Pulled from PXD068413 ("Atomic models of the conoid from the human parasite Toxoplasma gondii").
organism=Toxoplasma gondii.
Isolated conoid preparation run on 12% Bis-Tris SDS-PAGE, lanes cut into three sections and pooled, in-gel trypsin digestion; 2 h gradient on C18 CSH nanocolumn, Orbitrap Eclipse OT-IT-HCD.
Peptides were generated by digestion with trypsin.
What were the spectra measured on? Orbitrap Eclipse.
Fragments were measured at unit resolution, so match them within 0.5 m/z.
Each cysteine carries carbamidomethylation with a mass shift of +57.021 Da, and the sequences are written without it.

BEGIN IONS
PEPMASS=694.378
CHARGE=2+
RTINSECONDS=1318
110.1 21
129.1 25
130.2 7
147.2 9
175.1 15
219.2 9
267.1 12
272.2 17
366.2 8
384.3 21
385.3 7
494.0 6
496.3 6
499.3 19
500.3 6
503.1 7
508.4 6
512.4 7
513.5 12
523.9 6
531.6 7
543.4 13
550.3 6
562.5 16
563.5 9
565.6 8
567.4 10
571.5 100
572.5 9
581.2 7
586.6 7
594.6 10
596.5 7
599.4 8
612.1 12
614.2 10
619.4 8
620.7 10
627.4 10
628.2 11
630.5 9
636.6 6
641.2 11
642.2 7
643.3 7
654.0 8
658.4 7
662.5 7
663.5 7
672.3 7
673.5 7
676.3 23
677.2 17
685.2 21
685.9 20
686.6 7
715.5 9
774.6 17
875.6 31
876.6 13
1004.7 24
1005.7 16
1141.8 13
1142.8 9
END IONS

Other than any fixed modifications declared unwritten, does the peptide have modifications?
The answer is no.

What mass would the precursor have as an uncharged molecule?
1386.741 Da. Working: subtract the proton mass 1.00728 from the m/z, then multiply by 2.

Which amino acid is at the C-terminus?
Arginine [R].

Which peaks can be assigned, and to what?
175.1 y1; 499.3 y5; 627.4 y6; 774.6 y7; 875.6 y8; 1004.7 y9; 503.1 y9^2; 1141.8 y10; 571.5 y10^2; 384.3 b3; 543.4 b9^2; 612.1 y11-H2O^2; 366.2 b3-H2O; 496.3 b4-NH3; 596.5 b5-H2O; 219.2 a2; 110.1 H immonium; 500.3 y5 M+1; 876.6 y8 M+1; 1005.7 y9 M+1

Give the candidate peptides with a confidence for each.
FVHETFKPVGAR
P(correct): 99%

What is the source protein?
Inner membrane complex protein IMC2A (IMC2A, S8G6H2), residues 1473 to 1484.

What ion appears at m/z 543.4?
Ion b9^2 is the peak at m/z 543.4: the first 9 residues (FVHETFKPV), charge 2+.

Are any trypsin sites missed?
No, none.

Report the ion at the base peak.
That peak, m/z 571.5, is y10^2: the last 10 residues (HETFKPVGAR), charge 2+.